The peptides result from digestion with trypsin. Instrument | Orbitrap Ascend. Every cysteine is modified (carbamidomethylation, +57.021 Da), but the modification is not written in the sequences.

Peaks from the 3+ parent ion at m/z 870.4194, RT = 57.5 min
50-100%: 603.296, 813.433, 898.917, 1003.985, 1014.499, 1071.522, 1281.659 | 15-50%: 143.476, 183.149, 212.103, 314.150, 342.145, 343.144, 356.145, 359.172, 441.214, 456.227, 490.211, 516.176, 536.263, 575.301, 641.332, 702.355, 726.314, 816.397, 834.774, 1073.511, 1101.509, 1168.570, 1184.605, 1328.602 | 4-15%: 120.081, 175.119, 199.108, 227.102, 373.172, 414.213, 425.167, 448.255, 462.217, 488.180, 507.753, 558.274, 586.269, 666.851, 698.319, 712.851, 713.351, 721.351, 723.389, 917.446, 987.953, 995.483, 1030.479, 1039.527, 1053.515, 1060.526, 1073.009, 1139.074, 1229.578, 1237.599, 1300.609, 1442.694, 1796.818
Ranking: {"FPNMIPIPEECPLGPTNPYGHTK": "95%"}
PTMs: only the fixed ones
Molecular formula: C118H177N29O34S2
Error: -3.5 ppm
Intensity explained: 75%
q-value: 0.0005
Precursor neutral mass: 2608.236 Da
Matched peaks:
imm(F)	120.08
int. PT	199.11
int. PN	212.10
int. PE	227.10
b3-NH3+	342.15
int. PNM	343.14
int. PEE	356.15
b3+	359.17
int. PNMI	456.23
a4+	462.22
b4+	490.21
y9++	507.75
int. PEEC	516.18
y10++	536.26
a5+	575.30
b5-NH3+	586.27
b5+	603.30
y12++	641.33
y6+	702.36
y13++	721.35
int. PIPEEC	726.31
b7+	813.43
y7+	816.40
y16++	898.92
y8+	917.45
y18++	1003.99
y9+	1014.50
b9+	1039.53
y10-H2O+	1053.52
y19++	1060.53
y10+	1071.52
b10+	1168.57
y11+	1184.61
y12+	1281.66
a11+	1300.61
b11+	1328.60
y16+	1796.82